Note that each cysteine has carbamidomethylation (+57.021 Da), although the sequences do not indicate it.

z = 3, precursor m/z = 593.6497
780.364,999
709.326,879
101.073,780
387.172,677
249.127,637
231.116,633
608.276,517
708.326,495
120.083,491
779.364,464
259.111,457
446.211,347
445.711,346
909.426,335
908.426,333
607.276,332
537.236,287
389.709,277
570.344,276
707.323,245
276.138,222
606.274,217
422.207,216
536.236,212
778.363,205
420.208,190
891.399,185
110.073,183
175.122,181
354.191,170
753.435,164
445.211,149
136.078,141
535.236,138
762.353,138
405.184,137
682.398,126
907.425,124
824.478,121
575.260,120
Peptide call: HGVIHYAVANM(ox)PGAVAR
ID confidence: fairly confident, 90%
Next best: none close
Modifications: oxidation on M11 | Calculated mass: 1777.9046 Da | Mass error: +12.7 ppm | Intensity explained: 16% | Backbone bonds with an ion: 4 of 16 | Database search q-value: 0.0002 | From protein: Alanine dehydrogenase (ald, A0AAW8RA40) | Residues: 291-307 | Order not fixed by the main ion series: H1-Y6, V8-M11, P12-A16
What each peak is: 110.073 -> imm. H | 136.078 -> imm. Y | 175.122 -> y1 | 354.191 -> b6^2 | 389.709 -> b7^2 | 570.344 -> y6 | 709.326 -> b14-NH3^2

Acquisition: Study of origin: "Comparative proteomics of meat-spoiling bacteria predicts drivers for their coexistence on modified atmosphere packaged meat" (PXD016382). The sample: material: bacterial cells; medium: meat simulation medium; time: exponential growth phase. Digestion: trypsin. Acquisition details: instrument Q Exactive HF-X, fragmentation HCD.